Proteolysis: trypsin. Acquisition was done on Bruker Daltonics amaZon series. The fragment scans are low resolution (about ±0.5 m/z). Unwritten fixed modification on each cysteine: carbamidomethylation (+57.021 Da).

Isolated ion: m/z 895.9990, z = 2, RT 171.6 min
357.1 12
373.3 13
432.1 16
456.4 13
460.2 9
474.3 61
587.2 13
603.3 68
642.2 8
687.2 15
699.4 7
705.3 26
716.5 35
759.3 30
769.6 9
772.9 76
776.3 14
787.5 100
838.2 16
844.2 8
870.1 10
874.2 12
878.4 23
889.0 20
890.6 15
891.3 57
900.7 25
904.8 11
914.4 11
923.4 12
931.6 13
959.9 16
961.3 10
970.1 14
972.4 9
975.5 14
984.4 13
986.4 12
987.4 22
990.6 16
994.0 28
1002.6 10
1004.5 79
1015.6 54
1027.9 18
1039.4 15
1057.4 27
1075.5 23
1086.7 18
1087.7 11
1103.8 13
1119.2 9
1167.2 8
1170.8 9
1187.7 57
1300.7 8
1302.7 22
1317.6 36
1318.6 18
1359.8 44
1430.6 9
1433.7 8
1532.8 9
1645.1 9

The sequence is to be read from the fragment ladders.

Precursor m/z = 895.9990, charge = 2+, neutral mass = 1789.983 Da.

y series, read from the C-terminus, beginning at water plus a proton (19.018):
y? 373.3: +354.3 = a gap, not read here
y? 474.3: +101.0 = T
y? 603.3: +129.0 = E
y? 716.5: +113.2 = L/I
y? 787.5: +71.0 = A
y? 900.7: +113.2 = L/I
y? 1015.6: +114.9 = D
y? 1086.7: +71.1 = A
y? 1187.7: +101.0 = T
y? 1302.7: +115.0 = D
y? 1359.8: +57.1 = G
y? 1430.6: +70.8 = A
Step from the final y ion to the whole peptide (MH+): 360.4 = a gap, not read here

The b ladder begins at 1.007 (a proton) and is read from the N-terminus:
b? 432.1: +431.1 = a gap, not read here
b? 705.3: +273.2 = tentatively C(+57.02) + L/I, or S + W, order unknown
b? 776.3: +71.0 = A
b? 891.3: +115.0 = D
b? 1004.5: +113.2 = L/I
b? 1075.5: +71.0 = A
b? 1317.6: +242.1 = tentatively E + L/I, or K/Q + N, order unknown

Putting the steps together: <gap 360.4>AGDTADLALET<gap 354.3>. This is not a full sequence. L = Leu or Ile.

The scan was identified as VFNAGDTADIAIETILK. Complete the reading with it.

VFN weighs 360.180, for the gap of 360.4.
ILK weighs 354.263, for the gap of 354.3.
Calculated mass 1789.946 Da; observed 1789.983 Da.

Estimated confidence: high
Ions assigned: y3 (373.3); y4 (474.3); y5 (603.3); y6 (716.5); y7 (787.5); y8 (900.7); y9 (1015.6); y10 (1086.7); y11 (1187.7); y12 (1302.7); y13 (1359.8); y14 (1430.6); y15++ (772.9); b4 (432.1); b7 (705.3); b8 (776.3); b9 (891.3); b10 (1004.5); b11 (1075.5); b13 (1317.6); y4-H2O (456.4); y6-NH3 (699.4); b6-NH3 (587.2); b8-NH3 (759.3); b10-H2O (986.4); b10-NH3 (987.4); b11-H2O (1057.4); y10 13C (1087.7); b13 13C (1318.6)